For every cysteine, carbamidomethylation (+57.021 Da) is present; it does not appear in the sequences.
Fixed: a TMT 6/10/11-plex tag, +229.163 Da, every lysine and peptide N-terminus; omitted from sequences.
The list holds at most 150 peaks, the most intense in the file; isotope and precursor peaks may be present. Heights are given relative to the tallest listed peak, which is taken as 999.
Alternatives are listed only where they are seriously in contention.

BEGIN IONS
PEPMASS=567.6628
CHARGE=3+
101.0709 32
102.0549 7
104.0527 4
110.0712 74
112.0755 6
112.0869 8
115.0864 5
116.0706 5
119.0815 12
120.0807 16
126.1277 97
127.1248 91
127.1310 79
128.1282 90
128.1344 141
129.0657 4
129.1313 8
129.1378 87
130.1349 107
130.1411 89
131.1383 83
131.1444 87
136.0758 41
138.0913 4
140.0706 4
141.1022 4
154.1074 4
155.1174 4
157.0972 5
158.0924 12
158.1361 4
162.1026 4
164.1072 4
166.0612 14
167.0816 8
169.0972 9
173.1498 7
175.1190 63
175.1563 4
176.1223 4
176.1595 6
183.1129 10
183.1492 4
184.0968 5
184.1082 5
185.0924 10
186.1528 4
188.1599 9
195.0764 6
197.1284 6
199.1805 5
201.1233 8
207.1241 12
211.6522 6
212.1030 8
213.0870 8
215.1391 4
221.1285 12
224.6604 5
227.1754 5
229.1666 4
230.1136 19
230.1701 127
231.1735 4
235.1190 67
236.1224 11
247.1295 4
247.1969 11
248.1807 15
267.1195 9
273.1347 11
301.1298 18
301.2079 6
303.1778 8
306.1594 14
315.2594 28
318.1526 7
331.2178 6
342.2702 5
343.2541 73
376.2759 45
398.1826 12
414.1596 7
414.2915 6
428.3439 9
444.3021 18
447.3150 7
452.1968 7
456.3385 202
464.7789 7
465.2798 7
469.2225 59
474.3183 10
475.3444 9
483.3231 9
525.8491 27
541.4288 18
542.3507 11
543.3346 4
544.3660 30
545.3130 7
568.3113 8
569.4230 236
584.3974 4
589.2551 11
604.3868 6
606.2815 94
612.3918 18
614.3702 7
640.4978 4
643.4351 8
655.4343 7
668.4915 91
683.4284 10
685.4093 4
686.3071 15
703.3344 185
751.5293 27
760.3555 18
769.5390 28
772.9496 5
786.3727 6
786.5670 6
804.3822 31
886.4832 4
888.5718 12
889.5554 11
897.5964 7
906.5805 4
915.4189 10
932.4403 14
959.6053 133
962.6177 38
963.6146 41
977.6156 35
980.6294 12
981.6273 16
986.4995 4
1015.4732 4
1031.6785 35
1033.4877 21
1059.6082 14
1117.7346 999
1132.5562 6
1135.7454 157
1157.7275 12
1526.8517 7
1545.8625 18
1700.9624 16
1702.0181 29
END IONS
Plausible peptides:
- ILIVTQTPHYMR | confident, 99%
PTMs: only the fixed ones
Elemental formula: C75[13C]4H130N19[15N]O19S
Precursor mass error: +1.1 ppm
Cleavages seen: 11 of 11
Organism: Homo sapiens
Neutral mass: 1699.967 Da
Order not fixed by the main ion series: none
Matched peaks:
y1	175.1190
y2	306.1594
y3	469.2225
y4	606.2815
y5	703.3344
y6	804.3822
y7	932.4403
y8	1033.4877
y9	1132.5562
b1	343.2541
b2	456.3385
b3	569.4230
b4	668.4915
b5	769.5390
b6	897.5964
b11	1526.8517
y1-NH3	158.0924
y3-NH3	452.1968
y4-NH3	589.2551
y5-NH3	686.3071
y6-H2O	786.3727
y7-NH3	915.4189
y8-H2O	1015.4732
b5-H2O	751.5293
b7-H2O	980.6294
b7-NH3	981.6273
a1	315.2594
a2	428.3439
a3	541.4288
a4	640.4978
p	1700.9624
int. VT-H2O	183.1129
int. LI-CO	199.1805
int. VT	201.1233
int. PH-CO	207.1241
int. TQ-H2O	212.1030
int. LI	227.1754
int. TQ	230.1136
int. PH	235.1190
int. HY-CO	273.1347
int. HY	301.1298
int. PHY	398.1826
imm. Q	101.0709
imm. M	104.0527
imm. H	110.0712
imm. R-NH3	112.0869
imm. Y	136.0758
intact tag	230.1701
tag reporter	126.1277
tag reporter	127.1248
tag reporter	127.1310
tag reporter	128.1282
tag reporter	128.1344
tag reporter	129.1313
tag reporter	129.1378
tag reporter	130.1349
tag reporter	130.1411
tag reporter	131.1383
tag reporter	131.1444
y1 M+1	176.1223
intact tag M+1	231.1735
int. PH M+1	236.1224

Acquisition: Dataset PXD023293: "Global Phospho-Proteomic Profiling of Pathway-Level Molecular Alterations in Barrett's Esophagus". The analysed material came from Homo sapiens. Recorded for this sample: material: esophageal biopsy; multiplexed: Barrett's esophagus, paired adjacent normal and non-Barrett's control biopsies. The digestion used trypsin. Acquisition was done on Q Exactive HF-X. These are deconvoluted peaks, so an ion of higher charge, the precursor included, can appear at its 1+ m/z.